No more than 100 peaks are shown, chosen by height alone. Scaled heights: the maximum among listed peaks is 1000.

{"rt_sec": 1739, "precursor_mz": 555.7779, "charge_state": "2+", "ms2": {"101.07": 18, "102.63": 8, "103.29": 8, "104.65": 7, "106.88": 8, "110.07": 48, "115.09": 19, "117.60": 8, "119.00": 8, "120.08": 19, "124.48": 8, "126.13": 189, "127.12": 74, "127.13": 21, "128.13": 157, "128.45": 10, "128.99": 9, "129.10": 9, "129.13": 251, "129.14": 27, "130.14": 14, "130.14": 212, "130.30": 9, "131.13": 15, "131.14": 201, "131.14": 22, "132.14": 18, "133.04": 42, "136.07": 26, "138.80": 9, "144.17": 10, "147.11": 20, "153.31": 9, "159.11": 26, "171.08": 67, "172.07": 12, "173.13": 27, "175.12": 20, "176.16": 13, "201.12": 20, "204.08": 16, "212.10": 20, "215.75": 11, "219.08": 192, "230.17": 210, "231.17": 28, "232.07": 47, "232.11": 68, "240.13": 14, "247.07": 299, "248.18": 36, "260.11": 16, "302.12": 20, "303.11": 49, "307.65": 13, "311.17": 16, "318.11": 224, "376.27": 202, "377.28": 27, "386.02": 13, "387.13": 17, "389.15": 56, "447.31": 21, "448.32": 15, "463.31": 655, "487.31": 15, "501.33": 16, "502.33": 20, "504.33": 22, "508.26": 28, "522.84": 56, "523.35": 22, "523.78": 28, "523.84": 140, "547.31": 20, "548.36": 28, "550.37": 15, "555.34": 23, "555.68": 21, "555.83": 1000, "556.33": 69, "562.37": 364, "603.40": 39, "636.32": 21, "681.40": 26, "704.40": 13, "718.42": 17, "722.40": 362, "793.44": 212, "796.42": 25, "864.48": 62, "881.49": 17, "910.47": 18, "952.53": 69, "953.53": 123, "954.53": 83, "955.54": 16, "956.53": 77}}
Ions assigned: 376.27 -> y1 +K(+229.16) | 463.31 -> y2 +S | 562.37 -> y3 +V | 722.40 -> y4 +C(+57.02) | 793.44 -> y5 +A | 864.48 -> y6 +A | 247.07 -> b2 +DM | 318.11 -> b3 +A | 389.15 -> b4 +A | 704.40 -> y4-18 | 219.08 -> a2 | 204.08 -> AC(+57.02)-28 internal | 232.07 -> AC(+57.02) internal | 232.11 -> C(+57.02)V-28 internal | 260.11 -> C(+57.02)V internal | 303.11 -> AAC(+57.02) internal | 133.04 -> imm C(cam) | 230.17 -> tag ion | 126.13 -> reporter | 127.12 -> reporter | 127.13 -> reporter | 128.13 -> reporter | 129.13 -> reporter | 129.14 -> reporter | 130.14 -> reporter | 130.14 -> reporter | 131.13 -> reporter | 131.14 -> reporter | 131.14 -> reporter | 132.14 -> reporter M+1 | 231.17 -> tag ion M+1 | 377.28 -> y1 M+1
Putative peptide: DMAAC(+57.02)VSK(+229.16)
P(correct): 0.99
Modifications: carbamidomethylation on C5 and a TMT 6/10/11-plex tag on K8
Theoretical neutral mass: 1109.5412 Da
Intensity explained: 62%
Backbone bonds with an ion: 6 of 7
Protein match: Serotransferrin (TF, A0ABI7XZV6)
Residues: 621-628
Measured neutral mass: 1109.541 Da

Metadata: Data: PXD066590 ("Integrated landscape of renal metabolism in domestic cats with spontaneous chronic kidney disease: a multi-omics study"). The sample originates from Felis catus. Recorded for this sample: material: kidney cortex. The protease here was trypsin. These spectra were measured on Orbitrap Fusion Lumos.